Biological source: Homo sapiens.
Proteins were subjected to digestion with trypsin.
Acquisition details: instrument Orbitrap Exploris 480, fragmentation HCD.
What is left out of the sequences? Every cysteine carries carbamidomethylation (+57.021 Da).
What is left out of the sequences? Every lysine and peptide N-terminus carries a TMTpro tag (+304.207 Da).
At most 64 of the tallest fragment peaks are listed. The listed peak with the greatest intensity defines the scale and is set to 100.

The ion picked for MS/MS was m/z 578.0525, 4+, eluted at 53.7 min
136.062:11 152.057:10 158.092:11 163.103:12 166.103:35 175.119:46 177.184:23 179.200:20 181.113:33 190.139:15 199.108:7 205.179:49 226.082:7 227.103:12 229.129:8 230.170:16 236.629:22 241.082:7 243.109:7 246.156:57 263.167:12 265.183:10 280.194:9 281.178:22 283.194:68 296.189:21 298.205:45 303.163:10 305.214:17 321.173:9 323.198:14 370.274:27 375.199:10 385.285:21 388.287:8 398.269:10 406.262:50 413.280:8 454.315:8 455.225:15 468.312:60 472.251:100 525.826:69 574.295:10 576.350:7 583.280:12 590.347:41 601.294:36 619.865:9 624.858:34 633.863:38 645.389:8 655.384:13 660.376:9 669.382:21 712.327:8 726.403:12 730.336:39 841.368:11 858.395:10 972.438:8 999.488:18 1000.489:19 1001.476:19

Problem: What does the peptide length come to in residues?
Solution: 15 amino acid residues.

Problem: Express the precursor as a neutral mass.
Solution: Take the m/z, subtract 1.00728, multiply what remains by 4, and you get 2308.181 Da.

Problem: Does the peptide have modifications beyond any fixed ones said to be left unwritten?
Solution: No modification to report.

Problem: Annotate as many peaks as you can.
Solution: 175.119 y1 +R, 246.156 y2 +A, 375.199 y3 +E, 472.251 y4 +P, 236.629 y4^2, 601.294 y5 +E, 730.336 y6 +E, 858.395 y7 +Q, 972.438 y8 +N, 406.262 b1 +T, 468.312 b3^2 +PK, 525.826 b4^2 +D, 590.347 b5^2 +E, 633.863 b6^2 +S, 669.382 b7^2 +A, 726.403 b8^2 +N, 158.092 y1-NH3, 229.129 y2-NH3, 455.225 y4-NH3, 583.280 y5-H2O, 712.327 y6-H2O, 841.368 y7-NH3, 624.858 b6-H2O^2, 660.376 b7-H2O^2, 199.108 int. EP-CO, 227.103 int. EP, 243.109 int. NQ, 645.389 int. PKD, 305.214 intact tag

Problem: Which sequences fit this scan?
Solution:
1. TPKDESANQEEPEAR	99%

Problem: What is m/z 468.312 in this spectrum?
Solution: The peak at m/z 468.312 belongs to b3^2, i.e. the first 3 residues (TPK), charge 2+.

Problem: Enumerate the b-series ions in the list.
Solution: b1, b3, b4, b5, b6, b7 and b8.

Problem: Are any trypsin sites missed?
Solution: 1 missed, following K3.